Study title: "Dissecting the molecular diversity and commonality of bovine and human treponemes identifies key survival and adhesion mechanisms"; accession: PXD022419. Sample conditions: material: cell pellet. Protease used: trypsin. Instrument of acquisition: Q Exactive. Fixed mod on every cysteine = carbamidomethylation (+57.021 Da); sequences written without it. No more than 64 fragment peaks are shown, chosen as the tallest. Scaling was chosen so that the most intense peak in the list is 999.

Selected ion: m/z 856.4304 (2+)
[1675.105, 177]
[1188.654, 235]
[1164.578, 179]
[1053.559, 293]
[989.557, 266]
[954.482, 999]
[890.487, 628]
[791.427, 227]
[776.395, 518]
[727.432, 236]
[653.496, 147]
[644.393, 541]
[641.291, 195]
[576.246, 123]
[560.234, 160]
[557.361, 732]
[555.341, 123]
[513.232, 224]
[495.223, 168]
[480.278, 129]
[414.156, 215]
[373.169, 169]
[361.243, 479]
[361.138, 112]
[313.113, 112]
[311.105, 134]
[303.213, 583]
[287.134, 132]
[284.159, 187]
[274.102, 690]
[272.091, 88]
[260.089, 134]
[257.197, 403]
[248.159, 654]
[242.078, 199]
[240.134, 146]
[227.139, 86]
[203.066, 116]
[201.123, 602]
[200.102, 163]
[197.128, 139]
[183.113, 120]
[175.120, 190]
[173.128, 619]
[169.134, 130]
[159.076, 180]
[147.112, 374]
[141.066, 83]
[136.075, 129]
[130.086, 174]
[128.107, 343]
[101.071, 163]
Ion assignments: Q immonium at 101.07, y1-NH3 at 130.09, Y immonium at 136.08, int TG-H2O at 141.07, y1 at 147.11, int TG at 159.08, int PV-CO at 169.13, a2 at 173.13, b2-H2O at 183.11, int PV at 197.13, int AQ at 200.10, b2 at 201.12, int DS at 203.07, b3-H2O at 240.13, y2 at 248.16, int TGD at 274.10, int SPV at 284.16, int SAQ at 287.13, int YM[Oxidation] at 311.11, y3 at 361.24, b4 at 373.17, b6-H2O at 513.23, y5 at 557.36, b7-H2O at 641.29, y6 at 644.39, y7-CH4SO at 727.43, y7 at 791.43, y8-CH4SO at 890.49, y8 at 954.48, y9-CH4SO at 989.56, y9 at 1053.56, y10-NH3 at 1164.58, y11-CH4SO at 1188.65
Assignment: VTGDSAQVYM[Oxidation]SPVLTK
Confidence: 0.99
Competing matches: none in contention
Formula: C74H122N18O26S | Mass error: -2.1 ppm | Explained intensity: 72% | Backbone bonds with an ion: 10 of 15 | Source protein: Chaperone protein ClpB (clpB, A0AA87TF51) | Residues: 74-89 | Neutral mass: 1710.846 Da | Order taken from the database: V1-T2, G3-D4, S5-Q7, P12-V13